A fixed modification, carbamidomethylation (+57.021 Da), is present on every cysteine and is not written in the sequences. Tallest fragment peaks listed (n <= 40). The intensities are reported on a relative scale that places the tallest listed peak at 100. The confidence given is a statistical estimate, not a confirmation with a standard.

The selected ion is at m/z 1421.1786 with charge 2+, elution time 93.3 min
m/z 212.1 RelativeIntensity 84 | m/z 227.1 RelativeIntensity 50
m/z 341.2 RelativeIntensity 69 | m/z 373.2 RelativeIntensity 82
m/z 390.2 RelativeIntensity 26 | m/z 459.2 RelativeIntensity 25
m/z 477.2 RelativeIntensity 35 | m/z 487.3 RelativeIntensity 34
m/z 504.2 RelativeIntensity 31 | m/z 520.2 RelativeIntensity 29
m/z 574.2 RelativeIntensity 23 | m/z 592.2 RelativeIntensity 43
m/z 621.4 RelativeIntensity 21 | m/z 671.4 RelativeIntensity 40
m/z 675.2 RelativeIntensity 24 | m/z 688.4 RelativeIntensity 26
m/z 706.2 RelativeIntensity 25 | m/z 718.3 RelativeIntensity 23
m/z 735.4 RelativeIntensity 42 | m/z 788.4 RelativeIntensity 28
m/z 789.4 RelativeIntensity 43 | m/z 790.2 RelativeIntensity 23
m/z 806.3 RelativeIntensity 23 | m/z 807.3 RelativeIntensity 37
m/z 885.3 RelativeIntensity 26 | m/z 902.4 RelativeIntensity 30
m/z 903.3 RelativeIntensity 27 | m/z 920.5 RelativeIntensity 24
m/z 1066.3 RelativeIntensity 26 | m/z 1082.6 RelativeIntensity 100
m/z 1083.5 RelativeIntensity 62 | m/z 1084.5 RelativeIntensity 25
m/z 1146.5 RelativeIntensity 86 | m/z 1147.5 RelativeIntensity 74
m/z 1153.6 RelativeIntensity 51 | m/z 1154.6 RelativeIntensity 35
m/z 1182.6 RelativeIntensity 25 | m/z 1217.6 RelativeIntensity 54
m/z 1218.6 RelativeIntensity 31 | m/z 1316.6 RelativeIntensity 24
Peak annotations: 373.2 = y3 +PEK | 520.2 = y4 +M(ox) | 621.4 = y5 +T | 735.4 = y6 +N | 1146.5 = y10 | 1217.6 = y11 +A | 1316.6 = y12 +V | 212.1 = b2 +NP | 341.2 = b3 +E | 504.2 = b4 +Y | 706.2 = b6 +SD | 807.3 = b7 +T | 920.5 = b8 +L | 1182.6 = b10 +YV | 718.3 = y6-NH3 | 574.2 = b5-NH3 | 688.4 = b6-H2O | 789.4 = b7-H2O | 902.4 = b8-H2O | 1066.3 = b9-NH3 | 1147.5 = y10 13C | 1218.6 = y11 13C
Best candidate: NPEYSDTLYVTELVAPNTVNTM(ox)PEK
Conf.: very high
Modifications: oxidation on M22 | Chemical formula: C124H193N29O45S | Calculated monoisotopic mass: 2840.3426 Da | Explained intensity: 57% | Bonds covered: 14 of 24 | Observed mass: 2840.343 Da

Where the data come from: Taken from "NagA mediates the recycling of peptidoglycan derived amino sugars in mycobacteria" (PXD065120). The biological source of the sample is Mycolicibacterium smegmatis. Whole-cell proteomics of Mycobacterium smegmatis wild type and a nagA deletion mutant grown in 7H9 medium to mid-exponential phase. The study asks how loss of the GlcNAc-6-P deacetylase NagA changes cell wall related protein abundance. Recorded for this sample: material: whole cells; medium: Middlebrook 7H9; time: mid-exponential phase (OD600 0.8); genotype: nagA deletion mutant. The proteins were cleaved with trypsin. Mass spectrometer used: Orbitrap Fusion. MS2 resolution: low (0.5 m/z tolerance).